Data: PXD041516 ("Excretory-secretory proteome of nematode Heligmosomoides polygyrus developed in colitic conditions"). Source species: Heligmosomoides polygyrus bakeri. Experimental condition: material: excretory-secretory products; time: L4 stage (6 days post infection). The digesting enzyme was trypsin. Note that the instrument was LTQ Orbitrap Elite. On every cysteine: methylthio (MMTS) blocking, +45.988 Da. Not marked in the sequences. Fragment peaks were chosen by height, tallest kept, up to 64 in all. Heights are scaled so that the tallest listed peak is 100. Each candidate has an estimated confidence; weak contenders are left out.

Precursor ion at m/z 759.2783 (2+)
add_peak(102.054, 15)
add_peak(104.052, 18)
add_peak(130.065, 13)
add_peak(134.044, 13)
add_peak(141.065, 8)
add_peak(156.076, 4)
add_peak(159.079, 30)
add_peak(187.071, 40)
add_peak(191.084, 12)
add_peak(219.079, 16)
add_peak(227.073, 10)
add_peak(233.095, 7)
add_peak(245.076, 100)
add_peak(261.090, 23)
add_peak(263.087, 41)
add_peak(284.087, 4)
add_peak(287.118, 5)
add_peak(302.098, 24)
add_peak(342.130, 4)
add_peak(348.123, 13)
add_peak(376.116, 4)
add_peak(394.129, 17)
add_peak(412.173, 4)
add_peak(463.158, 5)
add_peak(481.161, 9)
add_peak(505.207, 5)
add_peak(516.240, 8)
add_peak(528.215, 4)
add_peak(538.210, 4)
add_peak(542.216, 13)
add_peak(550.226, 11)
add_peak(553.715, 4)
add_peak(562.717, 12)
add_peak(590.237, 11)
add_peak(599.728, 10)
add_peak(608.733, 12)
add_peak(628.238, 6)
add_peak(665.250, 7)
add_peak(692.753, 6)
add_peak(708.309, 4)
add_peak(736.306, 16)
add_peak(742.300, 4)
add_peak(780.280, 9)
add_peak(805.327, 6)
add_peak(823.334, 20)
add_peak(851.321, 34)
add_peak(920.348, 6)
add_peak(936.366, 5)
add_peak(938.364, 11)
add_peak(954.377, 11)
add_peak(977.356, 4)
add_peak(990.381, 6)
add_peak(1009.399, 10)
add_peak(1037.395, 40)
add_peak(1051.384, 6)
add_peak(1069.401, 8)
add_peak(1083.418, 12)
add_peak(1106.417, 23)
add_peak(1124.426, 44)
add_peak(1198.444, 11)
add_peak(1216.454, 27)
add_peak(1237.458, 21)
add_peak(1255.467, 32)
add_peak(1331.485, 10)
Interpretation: GEDPEDHAWSMED - 99%
Modifications: none | Chemical formula: C62H84N16O27S | Monoisotopic mass: 1516.5413 Da | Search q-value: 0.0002 | Observed mass: 1516.542 Da | Peptide ends: one end was not made by the enzyme
Fragment ions:
imm. E	102.054
imm. M	104.052
y1	134.044
a2	159.079
b2	187.071
SM-CO internal	191.084
SM internal	219.079
ME-CO internal	233.095
y2-H2O	245.076
ME internal	261.090
y2	263.087
b3-H2O	284.087
b3	302.098
EDP internal	342.130
SME internal	348.123
y3-H2O	376.116
y3	394.129
y4	481.161
PEDHA internal	550.226
b10-H2O^2+	553.715
b10^2+	562.717
y10-H2O^2+	599.728
y10^2+	608.733
b11^2+	628.238
b12^2+	692.753
PEDHAW internal	736.306
b7	780.280
b8	851.321
a9	1009.399
b9	1037.395
b10-H2O	1106.417
b10	1124.426
y10-H2O	1198.444
y10	1216.454
b11-H2O	1237.458
b11	1255.467
y11	1331.485